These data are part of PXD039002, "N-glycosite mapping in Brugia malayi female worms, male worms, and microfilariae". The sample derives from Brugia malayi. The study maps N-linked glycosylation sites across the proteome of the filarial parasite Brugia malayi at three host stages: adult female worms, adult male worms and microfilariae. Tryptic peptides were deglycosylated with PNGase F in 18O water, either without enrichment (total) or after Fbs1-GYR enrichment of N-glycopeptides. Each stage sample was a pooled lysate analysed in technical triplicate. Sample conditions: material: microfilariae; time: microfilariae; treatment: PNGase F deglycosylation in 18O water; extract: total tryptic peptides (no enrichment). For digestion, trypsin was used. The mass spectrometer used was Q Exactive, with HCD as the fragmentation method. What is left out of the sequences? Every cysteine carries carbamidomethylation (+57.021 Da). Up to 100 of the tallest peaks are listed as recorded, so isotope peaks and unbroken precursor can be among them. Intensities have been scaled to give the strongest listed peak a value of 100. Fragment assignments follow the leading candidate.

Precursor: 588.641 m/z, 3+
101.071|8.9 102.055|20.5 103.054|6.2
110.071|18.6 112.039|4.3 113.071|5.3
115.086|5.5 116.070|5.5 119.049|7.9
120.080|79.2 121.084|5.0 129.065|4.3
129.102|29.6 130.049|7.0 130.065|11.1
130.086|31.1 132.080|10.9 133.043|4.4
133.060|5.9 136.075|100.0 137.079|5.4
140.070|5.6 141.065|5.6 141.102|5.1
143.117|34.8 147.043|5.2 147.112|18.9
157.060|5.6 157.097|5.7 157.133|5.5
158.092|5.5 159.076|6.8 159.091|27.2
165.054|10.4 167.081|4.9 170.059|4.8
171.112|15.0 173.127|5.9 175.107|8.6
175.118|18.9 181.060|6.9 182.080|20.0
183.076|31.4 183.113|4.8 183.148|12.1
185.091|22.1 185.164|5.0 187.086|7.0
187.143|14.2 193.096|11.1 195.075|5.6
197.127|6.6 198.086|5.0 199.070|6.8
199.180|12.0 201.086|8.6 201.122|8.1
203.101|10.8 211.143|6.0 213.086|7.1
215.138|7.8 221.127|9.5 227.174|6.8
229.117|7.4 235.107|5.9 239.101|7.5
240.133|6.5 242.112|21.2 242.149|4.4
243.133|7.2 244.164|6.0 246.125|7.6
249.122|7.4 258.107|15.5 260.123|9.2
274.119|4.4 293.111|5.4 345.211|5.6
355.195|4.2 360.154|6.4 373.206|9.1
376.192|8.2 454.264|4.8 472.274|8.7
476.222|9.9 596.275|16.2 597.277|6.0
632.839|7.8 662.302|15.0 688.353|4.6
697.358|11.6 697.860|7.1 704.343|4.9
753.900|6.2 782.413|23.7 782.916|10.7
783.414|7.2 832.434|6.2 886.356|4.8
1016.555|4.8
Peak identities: 147.112 is y1, 704.343 is y6, 832.434 is y7, 1016.555 is y9, 632.839 is y11^2+, 697.358 is y12^2+, 753.900 is y13^2+, 782.413 is y14^2+, 130.049 is b1, 201.086 is b2, 258.107 is b3, 129.102 is y1-18, 130.086 is y1-17, 688.353 is y12-18^2+, 183.076 is b2-18, 102.055 is a1, 242.149 is internal AGL, 120.080 is immonium F, 121.084 is immonium F isotope, 697.860 is y12^2+ isotope, 782.916 is y14^2+ isotope, 783.414 is y14^2+ 2nd isotope
Interpretation: (ac)-SAGLETFALKEEDAIK
Posterior probability: 99%
Chemical formula: C78H126N18O28; Monoisotopic mass: 1762.8989 Da; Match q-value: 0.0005; Neutral mass: 1762.901 Da; Stretches of unproven order: T6-F7, A8-L9, E11-I15